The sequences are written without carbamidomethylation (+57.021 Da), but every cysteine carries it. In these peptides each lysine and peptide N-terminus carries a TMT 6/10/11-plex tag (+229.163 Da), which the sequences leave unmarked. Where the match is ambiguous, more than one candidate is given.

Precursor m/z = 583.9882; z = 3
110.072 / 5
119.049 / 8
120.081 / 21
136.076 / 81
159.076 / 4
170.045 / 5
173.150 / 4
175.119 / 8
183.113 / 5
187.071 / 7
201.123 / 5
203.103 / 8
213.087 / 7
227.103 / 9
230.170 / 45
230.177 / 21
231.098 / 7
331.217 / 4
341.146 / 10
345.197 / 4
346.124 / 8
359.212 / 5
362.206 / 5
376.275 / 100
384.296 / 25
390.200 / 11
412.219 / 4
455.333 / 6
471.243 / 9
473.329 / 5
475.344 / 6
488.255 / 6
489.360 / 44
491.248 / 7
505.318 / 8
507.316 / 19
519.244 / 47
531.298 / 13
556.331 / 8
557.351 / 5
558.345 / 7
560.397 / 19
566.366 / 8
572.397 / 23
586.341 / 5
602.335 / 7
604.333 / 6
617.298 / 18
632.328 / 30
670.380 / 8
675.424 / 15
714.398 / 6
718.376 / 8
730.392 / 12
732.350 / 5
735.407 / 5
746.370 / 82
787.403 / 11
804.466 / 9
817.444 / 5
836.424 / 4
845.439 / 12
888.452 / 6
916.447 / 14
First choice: CELNVTEDALK
Conf.: confident, 99%
PTMs: only the fixed ones
Formula: C69[13C]8H130N16[15N]2O25S
Monoisotopic mass: 1748.9384 Da
Precursor mass error: +2.5 ppm
Backbone bonds with an ion: 10 of 10
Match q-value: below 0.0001
Protein match: ATP-dependent clpX-like chaperone, mitochondrial (CLPX, O76031)
Protein positions: 538-548
Taxon: Homo sapiens
Precursor neutral mass: 1748.943 Da
Residues the ladder does not order: none
Marked peaks: 159.076 = internal-DA-CO | 183.113 = internal-VT-H2O | 187.071 = internal-DA | 201.123 = internal-VT | 203.103 = internal-TE-CO | 213.087 = internal-TE-H2O | 230.170 = whole tag | 231.098 = internal-TE | 346.124 = internal-TED | 362.206 = a1 | 376.275 = y1 | 390.200 = b1 | 489.360 = y2 | 491.248 = a2 | 519.244 = b2 | 560.397 = y3 | 604.333 = a3 | 632.328 = b3 | 675.424 = y4 | 718.376 = a4 | 746.370 = b4 | 804.466 = y5 | 817.444 = a5 | 845.439 = b5
Probable second peptide in the scan: TAEAQLAYELQGAR, 3+, precursor 583.98. Ions: 175.119 = y1 | 531.298 = b3 | 602.335 = b4 | 730.392 = b5 | 836.424 = y7

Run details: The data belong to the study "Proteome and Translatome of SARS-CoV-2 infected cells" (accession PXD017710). The sample material stems from Homo sapiens. Sample details: run type: fraction series; material: cells; fraction: 2. Enzyme: trypsin. Instrument: Q Exactive HF; fragmentation: HCD.